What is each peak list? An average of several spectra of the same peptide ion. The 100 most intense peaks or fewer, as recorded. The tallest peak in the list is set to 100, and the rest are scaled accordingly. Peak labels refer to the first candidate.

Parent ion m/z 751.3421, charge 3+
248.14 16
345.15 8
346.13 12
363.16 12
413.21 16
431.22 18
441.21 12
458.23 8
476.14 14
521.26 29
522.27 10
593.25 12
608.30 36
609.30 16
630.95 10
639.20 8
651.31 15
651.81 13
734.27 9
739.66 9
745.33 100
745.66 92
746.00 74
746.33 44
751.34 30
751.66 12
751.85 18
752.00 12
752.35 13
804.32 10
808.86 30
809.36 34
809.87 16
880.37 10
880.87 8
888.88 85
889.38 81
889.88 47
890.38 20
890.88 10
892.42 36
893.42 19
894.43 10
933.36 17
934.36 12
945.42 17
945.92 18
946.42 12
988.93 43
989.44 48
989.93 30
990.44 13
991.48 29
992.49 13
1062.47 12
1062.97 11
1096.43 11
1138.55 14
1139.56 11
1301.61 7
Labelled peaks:
* 521.26 = y4+
* 608.30 = y5+
* 892.42 = y7+
* 991.48 = y8+
* 1138.55 = y9+
* 1301.61 = y10+
* 651.31 = y10++
* 808.86 = y13++
* 888.88 = y14++
* 945.42 = y15++
* 988.93 = y16++
* 1062.47 = y17++
* 363.16 = b3+
* 880.37 = y14-NH3++
* 345.15 = b3-H2O+
* 346.13 = b3-NH3+
* 458.23 = b4-H2O+
* 734.27 = b6-NH3+
* 804.32 = b7-H2O+
* 933.36 = b8-H2O+
* 1096.43 = b9-H2O+
* 248.14 = a2+
* 745.33 = parent-H2O+++
* 751.34 = parent+++
* 476.14 = int(C[Carbamidomethyl]DAE)
* 522.27 = y4+ iso1
* 609.30 = y5+ iso1
* 651.81 = y10++ iso1
* 745.66 = parent-H2O+++ iso1
* 746.00 = parent-H2O+++ iso2
* 746.33 = parent-H2O+++ iso3
* 809.36 = y13++ iso1
* 809.87 = y13++ iso2
* 880.87 = y14-NH3++ iso1
* 889.38 = y14++ iso1
* 889.88 = y14++ iso2
* 890.38 = y14++ iso3
* 893.42 = y7+ iso1
* 894.43 = y7+ iso2
* 934.36 = b8-H2O+ iso1
* 945.92 = y15++ iso1
* 946.42 = y15++ iso2
* 989.44 = y16++ iso1
* 989.93 = y16++ iso2
* 990.44 = y16++ iso3
* 992.49 = y8+ iso1
* 1062.97 = y17++ iso1
* 1139.56 = y9+ iso1
Match: QFSIC[Carbamidomethyl]DAEYFVFHSPYNK (prob. 99%)
PTMs: carbamidomethylation on C5
Formula: C105H142N24O30S
Theoretical neutral mass: 2251.0044 Da
Explained intensity: 89%
Order taken from the database: D6-E8, F12-H13, P15-K18

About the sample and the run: Organism: Zea mays. Fragmentation method: CID.